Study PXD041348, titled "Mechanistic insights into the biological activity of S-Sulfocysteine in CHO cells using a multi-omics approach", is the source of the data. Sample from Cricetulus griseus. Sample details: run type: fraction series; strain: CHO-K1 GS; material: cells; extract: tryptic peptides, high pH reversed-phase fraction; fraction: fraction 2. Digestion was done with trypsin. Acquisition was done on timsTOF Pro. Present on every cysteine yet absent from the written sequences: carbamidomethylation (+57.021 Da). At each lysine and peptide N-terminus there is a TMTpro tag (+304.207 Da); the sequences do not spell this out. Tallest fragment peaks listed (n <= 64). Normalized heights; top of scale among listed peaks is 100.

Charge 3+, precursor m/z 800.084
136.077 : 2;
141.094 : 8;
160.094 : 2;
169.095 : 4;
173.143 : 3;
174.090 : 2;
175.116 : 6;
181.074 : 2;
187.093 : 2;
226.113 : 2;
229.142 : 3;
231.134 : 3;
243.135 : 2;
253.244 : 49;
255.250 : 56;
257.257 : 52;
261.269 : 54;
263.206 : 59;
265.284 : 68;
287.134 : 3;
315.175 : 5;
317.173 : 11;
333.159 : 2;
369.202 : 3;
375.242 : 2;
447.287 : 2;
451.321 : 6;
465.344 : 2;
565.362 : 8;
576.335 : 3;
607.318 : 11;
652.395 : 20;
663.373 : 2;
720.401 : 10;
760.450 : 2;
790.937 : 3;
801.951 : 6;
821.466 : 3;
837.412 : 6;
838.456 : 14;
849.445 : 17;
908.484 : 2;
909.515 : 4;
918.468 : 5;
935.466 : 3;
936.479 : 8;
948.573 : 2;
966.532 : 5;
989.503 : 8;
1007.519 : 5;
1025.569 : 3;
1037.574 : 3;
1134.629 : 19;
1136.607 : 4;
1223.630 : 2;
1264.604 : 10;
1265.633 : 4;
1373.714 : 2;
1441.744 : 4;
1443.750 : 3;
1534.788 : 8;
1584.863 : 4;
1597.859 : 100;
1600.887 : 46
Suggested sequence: AACLESAQEPAGAWSNK
Confidence in the match: secure, 99%
Also possible: nothing close
PTMs: only the fixed ones; Chemical formula: C91[13C]14H166N24[15N]4O33S; Share of listed intensity explained: 19%; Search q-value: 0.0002; Residues the ladder does not order: A1-A2, Q8-E9, A13-W14
Matched peaks:
* 447.287 = b2
* 451.321 = y1
* 565.362 = y2
* 607.318 = b3
* 652.395 = y3
* 720.401 = b4
* 849.445 = b5
* 908.484 = a6
* 909.515 = y5
* 918.468 = b6-H2O
* 936.479 = b6
* 966.532 = y6
* 989.503 = b7-H2O
* 1007.519 = b7
* 1037.574 = y7
* 1134.629 = y8
* 1264.604 = b9
* 1373.714 = y10-H2O